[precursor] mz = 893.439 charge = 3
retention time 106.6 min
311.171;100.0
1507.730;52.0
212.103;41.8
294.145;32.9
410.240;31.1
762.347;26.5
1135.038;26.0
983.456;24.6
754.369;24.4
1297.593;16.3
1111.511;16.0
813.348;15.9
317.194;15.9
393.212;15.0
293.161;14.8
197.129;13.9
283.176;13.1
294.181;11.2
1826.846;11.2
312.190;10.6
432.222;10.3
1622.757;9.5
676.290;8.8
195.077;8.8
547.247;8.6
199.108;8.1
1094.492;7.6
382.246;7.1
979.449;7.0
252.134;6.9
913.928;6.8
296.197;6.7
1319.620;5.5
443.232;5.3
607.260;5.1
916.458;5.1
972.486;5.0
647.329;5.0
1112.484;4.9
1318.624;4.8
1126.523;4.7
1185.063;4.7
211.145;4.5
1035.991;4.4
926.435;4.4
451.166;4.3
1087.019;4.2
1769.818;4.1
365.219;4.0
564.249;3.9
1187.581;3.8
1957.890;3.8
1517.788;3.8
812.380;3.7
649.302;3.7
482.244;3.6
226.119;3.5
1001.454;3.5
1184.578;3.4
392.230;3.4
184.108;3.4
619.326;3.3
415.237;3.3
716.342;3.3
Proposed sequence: NPVVPTLMGFDPLWQGLHEDDAAR (confidence 99%)
Mods: none | Theoretical neutral mass: 2677.2959 Da | Bond coverage: 18 of 23 | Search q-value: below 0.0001 | Neutral mass: 2677.295 Da | Residues the ladder does not order: N1-P2, P5-T6, P12-L13, A22-R24
Marked peaks:
* 317.194 = y3 +AAR
* 432.222 = y4 +D
* 547.247 = y5 +D
* 676.290 = y6 +E
* 813.348 = y7 +H
* 926.435 = y8 +L
* 983.456 = y9 +G
* 1111.511 = y10 +Q
* 1297.593 = y11 +W
* 649.302 = y11^2
* 1507.730 = y13 +PL
* 754.369 = y13^2
* 1622.757 = y14 +D
* 1769.818 = y15 +F
* 1826.846 = y16 +G
* 913.928 = y16^2
* 1957.890 = y17 +M
* 979.449 = y17^2
* 1035.991 = y18^2 +L
* 1135.038 = y20^2 +PT
* 1184.578 = y21^2 +V
* 212.103 = b2 +NP
* 311.171 = b3 +V
* 410.240 = b4 +V
* 1094.492 = y10-17
* 1126.523 = y20-17^2
* 195.077 = b2-17
* 293.161 = b3-18
* 294.145 = b3-17
* 392.230 = b4-18
* 393.212 = b4-17
* 184.108 = a2
* 283.176 = a3
* 382.246 = a4
* 197.129 = int(PV)
* 199.108 = int(PT)
* 211.145 = int(PL)
* 294.181 = int(PTL-18)
* 296.197 = int(PVV)
* 312.190 = int(PTL)
* 443.232 = int(PTLM)
* 451.166 = int(MGFD)

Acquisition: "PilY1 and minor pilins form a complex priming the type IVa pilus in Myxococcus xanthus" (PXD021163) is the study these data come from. The sample derives from Myxococcus xanthus DK 1622. The sample: strain: DK1622 derivative. Digestion was done with trypsin. Mass spectrometer: Q Exactive.